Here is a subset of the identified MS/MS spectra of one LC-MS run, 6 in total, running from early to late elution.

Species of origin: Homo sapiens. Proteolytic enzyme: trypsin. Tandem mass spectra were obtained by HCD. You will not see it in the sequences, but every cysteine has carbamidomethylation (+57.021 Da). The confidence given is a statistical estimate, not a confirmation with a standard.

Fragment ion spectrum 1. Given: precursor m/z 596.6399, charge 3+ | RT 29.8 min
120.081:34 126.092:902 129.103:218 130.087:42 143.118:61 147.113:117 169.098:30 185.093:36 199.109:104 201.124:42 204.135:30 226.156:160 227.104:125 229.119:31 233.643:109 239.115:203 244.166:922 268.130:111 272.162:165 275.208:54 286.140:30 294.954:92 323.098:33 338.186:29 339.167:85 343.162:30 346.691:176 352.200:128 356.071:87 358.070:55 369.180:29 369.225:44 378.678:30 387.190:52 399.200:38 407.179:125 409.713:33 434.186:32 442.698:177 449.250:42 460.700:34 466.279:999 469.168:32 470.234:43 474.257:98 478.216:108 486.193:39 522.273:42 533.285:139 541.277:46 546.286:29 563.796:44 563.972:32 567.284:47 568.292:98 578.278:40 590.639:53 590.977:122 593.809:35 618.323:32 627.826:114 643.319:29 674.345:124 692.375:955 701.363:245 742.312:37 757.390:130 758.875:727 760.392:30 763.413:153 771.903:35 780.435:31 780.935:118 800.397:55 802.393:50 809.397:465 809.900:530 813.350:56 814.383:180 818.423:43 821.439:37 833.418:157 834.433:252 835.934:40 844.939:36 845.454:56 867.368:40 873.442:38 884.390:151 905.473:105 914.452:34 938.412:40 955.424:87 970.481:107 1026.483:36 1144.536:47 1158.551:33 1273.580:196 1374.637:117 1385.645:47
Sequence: [Acetyl]-KTDFQRPAGAAETEPK
Posterior probability: 0.95
Competing matches: K[Acetyl]TDFQRPAGAAETEPK (confidence 0.05)
Elemental formula: C77H122N22O27
Monoisotopic mass: 1786.8850 Da
Protein: Leukocyte immunoglobulin-like receptor subfamily B member 3 (LILRB3, O75022)
Fragment matches for the first candidate:
147.113,y1
244.166,y2
474.257,y4
674.345,y6
802.393,y8
873.442,y9
970.481,y10
563.796,y11++
627.826,y12++
701.363,y13++
758.875,y14++
809.397,y15++
272.162,b2
387.190,b3
818.423,b6
409.713,b6++
522.273,b9++
129.103,y1-H2O
130.087,y1-NH3
226.156,y2-H2O
229.119,y4-NH3++
369.180,b3-H2O
185.093,b3-H2O++
800.397,b6-H2O
143.118,a1
590.639,parent-H2O+++
120.081,immonium F
809.900,y15++ isotope

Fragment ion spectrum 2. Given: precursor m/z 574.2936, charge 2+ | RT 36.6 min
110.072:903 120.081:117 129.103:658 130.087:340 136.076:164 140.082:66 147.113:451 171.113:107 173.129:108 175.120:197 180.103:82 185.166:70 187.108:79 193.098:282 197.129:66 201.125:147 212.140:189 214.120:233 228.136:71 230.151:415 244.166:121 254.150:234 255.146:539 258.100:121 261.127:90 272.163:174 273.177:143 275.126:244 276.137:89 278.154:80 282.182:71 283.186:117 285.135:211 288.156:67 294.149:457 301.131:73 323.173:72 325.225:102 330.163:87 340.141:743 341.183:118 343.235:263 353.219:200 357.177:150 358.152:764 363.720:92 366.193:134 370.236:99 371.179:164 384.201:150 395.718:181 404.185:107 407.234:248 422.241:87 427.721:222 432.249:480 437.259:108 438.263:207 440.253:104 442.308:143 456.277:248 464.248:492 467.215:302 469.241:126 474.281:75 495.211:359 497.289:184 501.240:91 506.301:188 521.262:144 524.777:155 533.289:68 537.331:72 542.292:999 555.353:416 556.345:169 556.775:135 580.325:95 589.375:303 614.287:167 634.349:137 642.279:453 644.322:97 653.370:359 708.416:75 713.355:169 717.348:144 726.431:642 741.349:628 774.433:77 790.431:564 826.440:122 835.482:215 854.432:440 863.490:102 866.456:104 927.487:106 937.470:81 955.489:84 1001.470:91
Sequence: GYHHFVLM[Oxidation]K
Posterior probability: 0.99
Elemental formula: C54H78N14O12S
Monoisotopic mass: 1146.5644 Da
Fragment matches:
147.113,y1
294.149,y2
407.234,y3
506.301,y4
653.370,y5
790.431,y6
395.718,y6++
927.487,y7
464.248,y7++
358.152,b3
495.211,b4
642.279,b5
741.349,b6
371.179,b6++
854.432,b7
427.721,b7++
1001.470,b8
501.240,b8++
129.103,y1-H2O
130.087,y1-NH3
230.151,y2-CH4SO
276.137,y2-H2O
343.235,y3-CH4SO
589.375,y5-CH4SO
726.431,y6-CH4SO
363.720,y6-CH4SO++
863.490,y7-CH4SO
432.249,y7-CH4SO++
340.141,b3-H2O
937.470,b8-CH4SO
193.098,a2
467.215,a4
614.287,a5
713.355,a6
826.440,a7
542.292,parent-CH4SO++
261.127,internal LM[Oxidation]
275.126,internal HH
285.135,internal HF
301.131,internal YH
497.289,internal HFVL
521.262,internal HHFV
110.072,immonium H
120.081,immonium F
136.076,immonium Y

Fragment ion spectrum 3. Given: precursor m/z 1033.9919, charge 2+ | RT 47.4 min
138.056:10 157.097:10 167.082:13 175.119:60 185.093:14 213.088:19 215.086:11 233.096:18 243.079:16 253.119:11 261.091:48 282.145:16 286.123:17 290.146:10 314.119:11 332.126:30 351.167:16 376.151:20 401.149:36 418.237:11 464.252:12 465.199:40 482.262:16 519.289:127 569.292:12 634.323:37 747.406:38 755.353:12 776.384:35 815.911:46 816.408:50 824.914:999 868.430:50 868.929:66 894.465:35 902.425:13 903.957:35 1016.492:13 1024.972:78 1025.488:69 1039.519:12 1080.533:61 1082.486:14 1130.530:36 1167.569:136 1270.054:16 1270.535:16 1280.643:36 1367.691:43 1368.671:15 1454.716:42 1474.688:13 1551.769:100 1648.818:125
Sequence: EMASPPSSLSGEFLDTKDR
Posterior probability: 0.99
Elemental formula: C87H139N23O33S
Monoisotopic mass: 2065.9626 Da
Protein: Leukocyte immunoglobulin-like receptor subfamily B member 3 (LILRB3, O75022)
Fragment matches:
175.119,y1
290.146,y2
418.237,y3
519.289,y4
634.323,y5
747.406,y6
894.465,y7
1080.533,y9
1167.569,y10
1280.643,y11
1367.691,y12
1454.716,y13
1551.769,y14
776.384,y14++
1648.818,y15
824.914,y15++
868.430,y16++
903.957,y17++
261.091,b2
332.126,b3
815.911,y15-H2O++
816.408,y15-NH3++
243.079,b2-H2O
314.119,b3-H2O
401.149,b4-H2O
233.096,a2
1024.972,parent-H2O++
1025.488,parent-NH3++
157.097,internal SP-CO
167.082,internal SP-H2O
185.093,internal SP
282.145,internal SPP
482.262,internal PPSSL
569.292,internal PPSSLS
868.929,y16++ isotope

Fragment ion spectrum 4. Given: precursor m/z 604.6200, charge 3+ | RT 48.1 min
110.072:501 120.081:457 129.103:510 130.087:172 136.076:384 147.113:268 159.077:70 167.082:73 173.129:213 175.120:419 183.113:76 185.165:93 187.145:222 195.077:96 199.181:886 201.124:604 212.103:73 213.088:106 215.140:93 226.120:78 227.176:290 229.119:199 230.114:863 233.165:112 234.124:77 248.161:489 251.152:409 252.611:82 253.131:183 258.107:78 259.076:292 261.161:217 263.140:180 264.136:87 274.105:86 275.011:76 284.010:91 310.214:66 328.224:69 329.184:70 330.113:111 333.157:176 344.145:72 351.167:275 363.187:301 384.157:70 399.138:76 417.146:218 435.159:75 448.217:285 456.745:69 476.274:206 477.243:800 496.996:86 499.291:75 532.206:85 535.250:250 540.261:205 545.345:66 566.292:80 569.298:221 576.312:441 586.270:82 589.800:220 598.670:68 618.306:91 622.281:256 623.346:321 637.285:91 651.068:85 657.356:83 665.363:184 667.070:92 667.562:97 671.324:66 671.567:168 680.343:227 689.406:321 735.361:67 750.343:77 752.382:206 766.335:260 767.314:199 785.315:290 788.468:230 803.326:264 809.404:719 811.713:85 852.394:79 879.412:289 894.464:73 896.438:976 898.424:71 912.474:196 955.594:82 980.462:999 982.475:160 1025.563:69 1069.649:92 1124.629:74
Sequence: EM[Oxidation]ASPPSSLSGEFLDTK
Posterior probability: 0.99
Elemental formula: C77H122N18O30S
Monoisotopic mass: 1810.8295 Da
Protein: Leukocyte immunoglobulin-like receptor subfamily B member 3 (LILRB3, O75022)
Fragment matches:
147.113,y1
248.161,y2
363.187,y3
476.274,y4
623.346,y5
752.382,y6
809.404,y7
896.438,y8
435.159,b4
532.206,b5
803.326,b8
129.103,y1-H2O
130.087,y1-NH3
735.361,y6-NH3
879.412,y8-NH3
540.261,y10-NH3++
680.343,y13-H2O++
213.088,b2-CH4SO
259.076,b2-H2O
330.113,b3-H2O
417.146,b4-H2O
785.315,b8-H2O
274.105,internal SGE
569.298,internal PPSSLS
120.081,immonium F

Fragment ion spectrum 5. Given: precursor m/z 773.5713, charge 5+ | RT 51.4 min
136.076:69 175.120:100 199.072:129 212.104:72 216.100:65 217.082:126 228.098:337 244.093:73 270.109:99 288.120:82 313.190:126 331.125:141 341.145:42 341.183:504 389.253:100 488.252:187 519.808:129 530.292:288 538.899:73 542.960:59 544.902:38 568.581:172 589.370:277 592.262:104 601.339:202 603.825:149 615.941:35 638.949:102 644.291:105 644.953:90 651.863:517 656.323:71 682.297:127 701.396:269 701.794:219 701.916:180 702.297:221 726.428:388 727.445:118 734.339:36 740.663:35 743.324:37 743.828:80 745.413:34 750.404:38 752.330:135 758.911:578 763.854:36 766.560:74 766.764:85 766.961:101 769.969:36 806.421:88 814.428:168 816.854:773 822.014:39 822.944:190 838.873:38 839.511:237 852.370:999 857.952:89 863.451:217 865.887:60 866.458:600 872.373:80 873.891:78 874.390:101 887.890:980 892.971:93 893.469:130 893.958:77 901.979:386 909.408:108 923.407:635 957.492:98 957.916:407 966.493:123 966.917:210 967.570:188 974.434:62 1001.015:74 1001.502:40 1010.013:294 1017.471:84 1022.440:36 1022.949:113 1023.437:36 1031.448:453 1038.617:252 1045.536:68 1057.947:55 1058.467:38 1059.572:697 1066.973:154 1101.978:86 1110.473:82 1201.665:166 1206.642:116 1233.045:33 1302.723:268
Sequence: DRQVEEDRQMDTEAAASEASQDVTYAQLHSLTLR
Posterior probability: 0.98
Elemental formula: C158H255N49O62S
Monoisotopic mass: 3862.8028 Da
Protein: Leukocyte immunoglobulin-like receptor subfamily B member 3 (LILRB3, O75022)
Fragment matches:
175.120,y1
389.253,y3
589.370,y5
726.428,y6
839.511,y7
967.570,y8
1038.617,y9
519.808,y9++
1201.665,y10
601.339,y10++
1302.723,y11
651.863,y11++
701.396,y12++
758.911,y13++
822.944,y14++
866.458,y15++
901.979,y16++
966.493,y17++
1010.013,y18++
1045.536,y19++
872.373,b7
644.291,b10++
752.330,b12++
816.854,b13++
544.902,b13+++
852.370,b14++
568.581,b14+++
887.890,b15++
592.262,b15+++
923.407,b16++
615.941,b16+++
966.917,b17++
644.953,b17+++
1031.448,b18++
1066.973,b19++
1110.473,b20++
740.663,b20+++
750.404,y13-NH3++
814.428,y14-NH3++
857.952,y15-NH3++
892.971,y16-H2O++
893.469,y16-NH3++
957.492,y17-H2O++
1001.015,y18-H2O++
1001.502,y18-NH3++
743.324,b12-H2O++
743.828,b12-NH3++
957.916,b17-H2O++
1022.440,b18-H2O++
1057.947,b19-H2O++
1058.467,b19-NH3++
1101.978,b20-NH3++
769.969,parent-H2O^5
199.072,internal DT-H2O
216.100,internal SQ
217.082,internal DT
244.093,internal QD
270.109,internal ASE-H2O
288.120,internal ASE
313.190,internal AQL
331.125,internal SQD
136.076,immonium Y

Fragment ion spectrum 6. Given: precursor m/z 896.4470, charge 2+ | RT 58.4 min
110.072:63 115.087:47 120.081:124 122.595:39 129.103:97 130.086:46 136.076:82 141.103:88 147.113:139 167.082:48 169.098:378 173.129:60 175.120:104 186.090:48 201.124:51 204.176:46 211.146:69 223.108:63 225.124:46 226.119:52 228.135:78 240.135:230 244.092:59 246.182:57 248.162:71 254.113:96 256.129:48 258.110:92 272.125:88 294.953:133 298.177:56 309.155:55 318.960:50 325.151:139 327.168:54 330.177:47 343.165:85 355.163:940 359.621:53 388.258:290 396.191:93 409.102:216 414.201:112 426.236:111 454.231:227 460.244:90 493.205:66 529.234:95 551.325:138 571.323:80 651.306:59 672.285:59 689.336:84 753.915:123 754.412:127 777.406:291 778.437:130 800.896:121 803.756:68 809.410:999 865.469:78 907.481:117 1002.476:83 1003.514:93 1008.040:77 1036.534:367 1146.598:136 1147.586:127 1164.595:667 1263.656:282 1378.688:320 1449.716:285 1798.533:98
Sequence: SSPAADVQEENLYAAVK
Posterior probability: 0.99
Elemental formula: C77H122N20O29
Monoisotopic mass: 1790.8687 Da
Protein: Leukocyte immunoglobulin-like receptor subfamily B member 3 (LILRB3, O75022)
Fragment matches:
147.113,y1
246.182,y2
388.258,y4
551.325,y5
778.437,y7
907.481,y8
1036.534,y9
1164.595,y10
1263.656,y11
1378.688,y12
1449.716,y13
809.410,y15++
272.125,b3
343.165,b4
414.201,b5
529.234,b6
129.103,y1-H2O
130.086,y1-NH3
1146.598,y10-H2O
800.896,y15-NH3++
254.113,b3-H2O
325.151,b4-H2O
396.191,b5-H2O
141.103,internal PA-CO
169.098,internal PA
228.135,internal VQ
240.135,internal PAA
244.092,internal EN
256.129,internal SPA
258.110,internal QE
327.168,internal SPAA
355.163,internal PAAD
454.231,internal PAADV
136.076,immonium Y